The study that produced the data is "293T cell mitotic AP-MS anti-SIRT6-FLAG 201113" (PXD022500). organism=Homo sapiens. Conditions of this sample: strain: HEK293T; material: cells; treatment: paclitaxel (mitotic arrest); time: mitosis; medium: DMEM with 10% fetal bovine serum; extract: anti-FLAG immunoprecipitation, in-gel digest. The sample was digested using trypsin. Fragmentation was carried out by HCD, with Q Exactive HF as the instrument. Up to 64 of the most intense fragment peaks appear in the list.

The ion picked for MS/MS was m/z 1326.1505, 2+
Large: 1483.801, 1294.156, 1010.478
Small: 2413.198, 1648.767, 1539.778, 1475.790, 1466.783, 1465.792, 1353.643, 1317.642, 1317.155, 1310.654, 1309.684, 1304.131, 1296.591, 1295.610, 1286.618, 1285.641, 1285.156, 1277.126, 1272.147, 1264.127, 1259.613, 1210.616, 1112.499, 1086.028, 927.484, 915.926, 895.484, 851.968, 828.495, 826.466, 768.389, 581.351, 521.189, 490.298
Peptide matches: {"[Carbamidomethyl]-FDTTFESARPTQTHM[Oxidation]ALVQLER": "very weak, 25%", "FD[Carbamidomethyl]TTFESARPTQTHM[Oxidation]ALVQLER": "very weak, 5%"}
The doubt is over which residue is modified.
Interpreted peaks under the best match: 828.495 y7; 895.484 y16-CH4SO++; 927.484 y16++; 1112.499 b9; 1294.156 p-CH4SO++; 1317.155 p-H2O++; 1317.642 p-NH3++; 1475.790 y13-CH4SO; 1539.778 y13